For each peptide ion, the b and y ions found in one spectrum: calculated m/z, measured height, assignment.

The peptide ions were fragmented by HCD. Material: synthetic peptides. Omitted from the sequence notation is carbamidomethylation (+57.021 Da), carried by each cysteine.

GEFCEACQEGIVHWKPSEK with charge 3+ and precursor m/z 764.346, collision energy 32
147.113, 7 "y1"
187.071, 36 "b2"
334.140, 12 "b3"
363.187, 12 "y3"
456.240, 12 "y7 2+"
460.240, 100 "y4"
588.335, 32 "y5"
590.827, 12 "y10 2+"
655.349, 6 "y11 2+"
719.378, 8 "y12 2+"
774.414, 27 "y6"
799.393, 27 "y13 2+"
834.912, 33 "y14 2+"
899.433, 33 "y15 2+"
911.473, 33 "y7"
979.448, 26 "y16 2+"
1010.542, 18 "y8"
1052.983, 4 "y17 2+"
1123.626, 4 "y9"
1180.647, 19 "y10"
1309.690, 8 "y11"
1437.749, 6 "y12"

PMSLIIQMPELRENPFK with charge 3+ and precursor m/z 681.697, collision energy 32
147.113, 50 "y1"
229.101, 50 "b2"
294.181, 14 "y2"
316.133, 38 "b3"
391.234, 24 "y3"
429.217, 28 "b4"
542.301, 20 "b5"
565.304, 33 "y9 2+"
694.853, 27 "y11 2+"
751.395, 86 "y12 2+"
807.937, 50 "y13 2+"
907.995, 94 "y15 2+"
973.516, 51 "y16 2+"
1129.600, 100 "y9"
1260.641, 45 "y10"

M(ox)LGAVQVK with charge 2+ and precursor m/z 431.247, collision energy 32
147.113, 26 "y1"
246.181, 25 "y2"
261.127, 20 "b2"
301.187, 1 "y6 2+"
318.148, 6 "b3"
357.729, 1 "y7 2+"
374.240, 21 "y3"
389.185, 5 "b4"
473.308, 17 "y4"
488.254, 3 "b5"
544.345, 12 "y5"
601.367, 100 "y6"
616.312, 1 "b6"
714.451, 16 "y7"

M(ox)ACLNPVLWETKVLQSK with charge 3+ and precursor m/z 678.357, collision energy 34
147.113, 46 "y1"
219.080, 42 "b2"
234.145, 45 "y2"
362.203, 21 "y3"
379.110, 70 "b3"
402.253, 8 "y7 2+"
466.774, 6 "y8 2+"
475.287, 39 "y4"
492.194, 10 "b4"
559.814, 33 "y9 2+"
574.356, 40 "y5"
606.237, 64 "b5"
616.356, 33 "y10 2+"
665.890, 10 "y11 2+"
702.451, 18 "y6"
703.290, 9 "b6"
714.417, 100 "y12 2+"
771.438, 23 "y13 2+"
802.359, 10 "b7"
803.499, 44 "y7"
827.980, 9 "y14 2+"
836.433, 4 "b14 2+"
907.995, 12 "y15 2+"
915.443, 5 "b8"
932.541, 49 "y8"
943.514, 10 "y16 2+"
1118.620, 84 "y9"
1231.704, 60 "y10"
1330.773, 6 "y11"
1427.826, 24 "y12"